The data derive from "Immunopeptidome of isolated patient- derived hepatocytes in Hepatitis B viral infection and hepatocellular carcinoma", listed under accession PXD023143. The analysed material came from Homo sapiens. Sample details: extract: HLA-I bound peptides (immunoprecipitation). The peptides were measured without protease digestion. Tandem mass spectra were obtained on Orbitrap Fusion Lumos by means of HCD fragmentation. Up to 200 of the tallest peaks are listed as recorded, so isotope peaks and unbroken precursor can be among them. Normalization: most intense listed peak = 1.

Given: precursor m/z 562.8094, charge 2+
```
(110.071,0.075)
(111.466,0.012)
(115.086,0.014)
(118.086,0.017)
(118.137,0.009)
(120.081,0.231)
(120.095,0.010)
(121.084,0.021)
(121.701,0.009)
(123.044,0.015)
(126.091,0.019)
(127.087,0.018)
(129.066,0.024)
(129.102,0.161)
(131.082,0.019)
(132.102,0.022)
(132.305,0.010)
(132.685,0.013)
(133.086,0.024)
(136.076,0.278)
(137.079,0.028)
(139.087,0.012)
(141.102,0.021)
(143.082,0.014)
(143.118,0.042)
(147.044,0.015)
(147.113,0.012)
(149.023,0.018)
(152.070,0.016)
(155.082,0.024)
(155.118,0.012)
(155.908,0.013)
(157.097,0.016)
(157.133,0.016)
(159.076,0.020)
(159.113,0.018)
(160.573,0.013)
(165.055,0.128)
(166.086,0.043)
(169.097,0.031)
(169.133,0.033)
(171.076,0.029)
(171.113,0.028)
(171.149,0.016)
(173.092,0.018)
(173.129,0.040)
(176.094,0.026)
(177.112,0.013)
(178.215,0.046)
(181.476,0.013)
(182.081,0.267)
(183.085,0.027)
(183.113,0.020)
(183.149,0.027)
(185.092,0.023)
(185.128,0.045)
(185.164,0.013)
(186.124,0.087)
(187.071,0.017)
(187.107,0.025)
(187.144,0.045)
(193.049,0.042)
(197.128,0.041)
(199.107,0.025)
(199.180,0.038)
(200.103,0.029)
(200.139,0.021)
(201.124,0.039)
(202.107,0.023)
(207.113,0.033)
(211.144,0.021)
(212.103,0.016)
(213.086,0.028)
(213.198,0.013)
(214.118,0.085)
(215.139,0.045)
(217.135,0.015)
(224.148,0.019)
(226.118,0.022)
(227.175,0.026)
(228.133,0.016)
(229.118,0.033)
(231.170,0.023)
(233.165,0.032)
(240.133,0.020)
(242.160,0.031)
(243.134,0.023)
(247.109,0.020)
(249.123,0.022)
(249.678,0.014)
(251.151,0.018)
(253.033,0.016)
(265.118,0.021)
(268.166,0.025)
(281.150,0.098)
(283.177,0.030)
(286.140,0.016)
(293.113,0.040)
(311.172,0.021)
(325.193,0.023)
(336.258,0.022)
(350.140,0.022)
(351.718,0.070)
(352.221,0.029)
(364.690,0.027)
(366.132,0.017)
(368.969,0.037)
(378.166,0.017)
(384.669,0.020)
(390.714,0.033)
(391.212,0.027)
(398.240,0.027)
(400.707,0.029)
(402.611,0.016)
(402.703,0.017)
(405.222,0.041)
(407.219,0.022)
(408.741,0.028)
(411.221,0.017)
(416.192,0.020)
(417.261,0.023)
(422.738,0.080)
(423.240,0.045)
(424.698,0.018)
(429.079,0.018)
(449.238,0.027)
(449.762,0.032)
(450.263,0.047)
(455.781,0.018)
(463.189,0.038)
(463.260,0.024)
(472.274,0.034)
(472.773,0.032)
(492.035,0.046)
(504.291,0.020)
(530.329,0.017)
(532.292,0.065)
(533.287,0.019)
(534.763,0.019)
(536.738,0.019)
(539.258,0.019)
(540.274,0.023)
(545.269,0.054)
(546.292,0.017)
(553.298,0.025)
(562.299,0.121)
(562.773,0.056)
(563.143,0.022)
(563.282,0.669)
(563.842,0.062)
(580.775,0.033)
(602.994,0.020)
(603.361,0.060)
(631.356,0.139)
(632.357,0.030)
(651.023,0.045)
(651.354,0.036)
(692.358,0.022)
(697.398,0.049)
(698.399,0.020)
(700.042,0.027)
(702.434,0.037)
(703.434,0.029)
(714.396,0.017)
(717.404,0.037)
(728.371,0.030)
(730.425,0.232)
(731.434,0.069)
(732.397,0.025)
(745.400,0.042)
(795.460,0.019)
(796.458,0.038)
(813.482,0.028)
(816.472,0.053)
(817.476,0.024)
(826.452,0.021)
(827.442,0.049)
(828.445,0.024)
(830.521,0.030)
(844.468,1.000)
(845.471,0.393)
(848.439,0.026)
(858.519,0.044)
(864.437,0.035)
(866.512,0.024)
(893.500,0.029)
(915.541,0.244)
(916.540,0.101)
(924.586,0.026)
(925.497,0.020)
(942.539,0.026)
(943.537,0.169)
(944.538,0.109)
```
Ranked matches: {"FLRDVVNVY": 0.99}
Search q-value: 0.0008; Source protein: UDP-N-acetylhexosamine pyrophosphorylase (UAP1, Q16222); Residues: 337-345; Organism: Homo sapiens; Residues the ladder does not order: F1-R3
Identified fragments:
120.081 F immonium
121.084 F immonium 13C
136.076 Y immonium
137.079 Y immonium 13C
182.081 y1
183.085 y1 13C
186.124 int(VN-28)
214.118 int(VN)
233.165 a2
281.150 y2
378.166 y3-17
417.261 b3
422.738 b7^2
423.240 b7^2 13C
472.274 b8^2
472.773 b8^2 13C
504.291 a4
532.292 b4
603.361 a5
631.356 b5
632.357 b5 13C
702.434 a6
703.434 a6 13C
730.425 b6
731.434 b6 13C
816.472 a7
817.476 a7 13C
826.452 b7-18
827.442 b7-17
828.445 b7-17 13C
844.468 b7
845.471 b7 13C
915.541 a8
916.540 a8 13C
943.537 b8
944.538 b8 13C